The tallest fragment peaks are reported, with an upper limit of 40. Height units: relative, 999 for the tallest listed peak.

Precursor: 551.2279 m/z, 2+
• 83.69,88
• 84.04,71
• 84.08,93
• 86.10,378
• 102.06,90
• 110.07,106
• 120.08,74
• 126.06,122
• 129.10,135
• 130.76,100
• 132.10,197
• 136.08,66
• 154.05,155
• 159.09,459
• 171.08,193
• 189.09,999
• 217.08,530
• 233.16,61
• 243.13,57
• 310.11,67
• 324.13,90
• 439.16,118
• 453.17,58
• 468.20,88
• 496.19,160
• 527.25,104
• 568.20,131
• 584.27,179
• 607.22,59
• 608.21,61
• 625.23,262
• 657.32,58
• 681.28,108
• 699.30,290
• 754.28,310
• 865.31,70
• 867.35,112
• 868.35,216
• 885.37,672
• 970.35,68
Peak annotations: {"y1": 132.10, "y4": 527.25, "y5": 584.27, "y6": 699.30, "y7": 885.37, "b2": 217.08, "b8": 970.35, "y2-18": 243.13, "y6-18": 681.28, "a2": 189.09, "internal-DGH": 310.11, "internal-GHE": 324.13, "internal-DGHE": 439.16, "internal-GHEE": 453.17, "internal-WDGH": 496.19, "E-18 immonium": 84.04, "L/I immonium": 86.10, "E immonium": 102.06, "H immonium": 110.07, "W immonium": 159.09}
Leading candidate: SEWDGHEEL - almost certain, 99%
Elemental formula: C47H64N12O19; Monoisotopic mass: 1100.4411 Da; Precursor mass error: +0.2 ppm; Share of listed intensity explained: 66%; Bond coverage: 5 of 8; Taxon: Homo sapiens

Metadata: Sample organism: Homo sapiens. Sample details: material: leukemic blasts; clinical group: acute myeloid leukemia; extract: MHC class I peptides. Protease: none. Measurements were performed with Q Exactive HF as the instrument.